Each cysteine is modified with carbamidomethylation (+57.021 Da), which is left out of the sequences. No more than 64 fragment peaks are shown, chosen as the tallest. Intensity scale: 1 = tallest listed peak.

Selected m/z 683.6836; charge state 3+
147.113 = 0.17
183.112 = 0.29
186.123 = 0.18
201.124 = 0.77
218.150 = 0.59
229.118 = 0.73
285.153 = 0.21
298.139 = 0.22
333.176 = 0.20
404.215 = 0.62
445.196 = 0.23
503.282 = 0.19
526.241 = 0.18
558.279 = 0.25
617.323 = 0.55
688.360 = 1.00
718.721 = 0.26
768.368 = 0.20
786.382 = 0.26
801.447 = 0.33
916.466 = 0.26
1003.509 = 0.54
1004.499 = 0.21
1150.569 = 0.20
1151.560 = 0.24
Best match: EVIDSLEIFSDLANVADAK (99%)
Elemental formula: C90H145N21O33
Theoretical neutral mass: 2048.0314 Da
Precursor error: -1.2 ppm
Bonds covered: 13 of 18
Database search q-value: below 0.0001
Source protein: O-acetylhomoserine aminocarboxypropyltransferase/cysteine synthase (IGS65_002430, A0AAX1K3H3)
Residues: 356-374
Residues the ladder does not order: E1-V2, I3-E7
Ions assigned:
ion	m/z
y1	147.113
y2	218.150
y3	333.176
y4	404.215
y5	503.282
y6	617.323
y7	688.360
y8	801.447
y9	916.466
y10	1003.509
y11	1150.569
b2	229.118
b7	786.382
b7-H2O	768.368
a2	201.124
ANV internal	285.153

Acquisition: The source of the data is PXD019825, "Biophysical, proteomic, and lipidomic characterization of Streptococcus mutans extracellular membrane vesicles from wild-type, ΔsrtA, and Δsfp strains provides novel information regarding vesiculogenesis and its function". The biological source of the sample is Streptococcus mutans serotype C. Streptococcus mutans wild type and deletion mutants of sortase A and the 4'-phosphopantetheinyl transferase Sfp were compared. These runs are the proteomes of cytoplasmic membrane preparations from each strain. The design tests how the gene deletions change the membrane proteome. Sample conditions: material: cytoplasmic membrane; medium: Terleckyj defined medium; genotype: sfp deletion. Enzyme used for proteolysis: trypsin. The instrument was Q Exactive HF.